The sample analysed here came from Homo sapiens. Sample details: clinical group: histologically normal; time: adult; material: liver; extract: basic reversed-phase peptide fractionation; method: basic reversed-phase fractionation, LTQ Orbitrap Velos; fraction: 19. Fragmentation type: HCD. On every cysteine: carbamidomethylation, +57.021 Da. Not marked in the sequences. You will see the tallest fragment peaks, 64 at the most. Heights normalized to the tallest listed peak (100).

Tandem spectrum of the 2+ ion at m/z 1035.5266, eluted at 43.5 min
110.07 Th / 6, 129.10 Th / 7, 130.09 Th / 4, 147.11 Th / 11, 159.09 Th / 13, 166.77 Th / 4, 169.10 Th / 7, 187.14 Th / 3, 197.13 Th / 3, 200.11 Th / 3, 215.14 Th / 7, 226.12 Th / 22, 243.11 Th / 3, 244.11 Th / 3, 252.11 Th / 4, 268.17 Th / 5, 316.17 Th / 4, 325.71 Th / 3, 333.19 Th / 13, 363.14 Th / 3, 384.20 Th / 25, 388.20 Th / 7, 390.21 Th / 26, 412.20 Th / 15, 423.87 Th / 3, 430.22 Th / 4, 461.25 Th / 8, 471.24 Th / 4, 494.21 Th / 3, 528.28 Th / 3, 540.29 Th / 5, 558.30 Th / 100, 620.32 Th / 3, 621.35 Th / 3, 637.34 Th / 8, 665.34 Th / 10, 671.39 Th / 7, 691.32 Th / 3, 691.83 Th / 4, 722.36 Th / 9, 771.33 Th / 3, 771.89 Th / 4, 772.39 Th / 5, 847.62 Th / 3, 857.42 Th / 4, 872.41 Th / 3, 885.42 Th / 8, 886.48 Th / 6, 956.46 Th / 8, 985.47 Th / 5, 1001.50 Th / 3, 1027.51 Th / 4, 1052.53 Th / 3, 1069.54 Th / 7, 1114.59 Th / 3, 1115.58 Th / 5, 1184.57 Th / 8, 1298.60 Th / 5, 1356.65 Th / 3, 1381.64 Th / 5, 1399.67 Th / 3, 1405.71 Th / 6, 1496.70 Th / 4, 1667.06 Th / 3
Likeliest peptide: ITAQNHGYALDNTLPAGWK (90%)
Modified residues: none
Calculated monoisotopic mass: 2069.0330 Da
Precursor error: +2.7 ppm
Intensity explained: 78%
Bonds covered: 15 of 18
Taxon: Homo sapiens
Neutral mass: 2069.039 Da
Order not fixed by the main ion series: I1-T2, A3-N5
Labelled peaks:
m/z 147.11: y1
m/z 333.19: y2
m/z 390.21: y3
m/z 461.25: y4
m/z 558.30: y5
m/z 671.39: y6
m/z 886.48: y8
m/z 1001.50: y9
m/z 1114.59: y10
m/z 1405.71: y13
m/z 771.89: y14^2
m/z 215.14: b2
m/z 528.28: b5
m/z 665.34: b6
m/z 722.36: b7
m/z 885.42: b8
m/z 956.46: b9
m/z 1069.54: b10
m/z 1184.57: b11
m/z 1298.60: b12
m/z 129.10: y1-18
m/z 130.09: y1-17
m/z 316.17: y2-17
m/z 197.13: b2-18
m/z 268.17: b3-18
m/z 1381.64: b13-18
m/z 691.32: b13-18^2
m/z 187.14: a2
m/z 637.34: a6
m/z 857.42: a8
m/z 169.10: internal-PA
m/z 226.12: internal-PAG
m/z 243.11: internal-QN
m/z 244.11: internal-GW
m/z 252.11: internal-NH
m/z 412.20: internal-PAGW
m/z 110.07: Imm-H
m/z 159.09: Imm-W
m/z 691.83: b13-18^2 M+1
m/z 772.39: y14^2 M+1